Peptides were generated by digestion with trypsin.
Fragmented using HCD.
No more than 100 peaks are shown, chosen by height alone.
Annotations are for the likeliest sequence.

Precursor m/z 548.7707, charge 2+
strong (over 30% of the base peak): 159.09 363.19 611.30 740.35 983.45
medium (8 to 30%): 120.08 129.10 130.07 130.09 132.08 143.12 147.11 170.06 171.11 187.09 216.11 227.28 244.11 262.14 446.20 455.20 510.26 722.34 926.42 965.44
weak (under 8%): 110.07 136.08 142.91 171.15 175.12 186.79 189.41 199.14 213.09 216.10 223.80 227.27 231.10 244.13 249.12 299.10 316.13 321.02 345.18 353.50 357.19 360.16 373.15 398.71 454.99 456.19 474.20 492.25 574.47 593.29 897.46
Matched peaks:
mz,ion
147.11,y(1)
262.14,y(2)
363.19,y(3)
510.26,y(4)
611.30,y(5)
740.35,y(6)
926.42,y(7)
983.45,y(8)
171.11,b(2)
357.19,b(3)
129.10,y(1)-H2O
130.09,y(1)-NH3
244.13,y(2)-H2O
345.18,y(3)-H2O
492.25,y(4)-H2O
593.29,y(5)-H2O
722.34,y(6)-H2O
455.20,y(7)-NH3++
965.44,y(8)-H2O
143.12,a(2)
213.09,int. ET-H2O
216.11,int. GW-CO
231.10,int. ET
244.11,int. GW
249.12,int. TF
316.13,int. WE
373.15,int. GWE
474.20,int. GWET
120.08,Imm-F
159.09,Imm-W
Peptide call: LGWETFTDK - 99%
PTMs: none; Monoisotopic mass: 1095.5237 Da; Error: +2.9 ppm; Share of listed intensity explained: 79%; Bonds covered: 8 of 8; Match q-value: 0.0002; Precursor neutral mass: 1095.527 Da; Peptide ends: one end was not made by the enzyme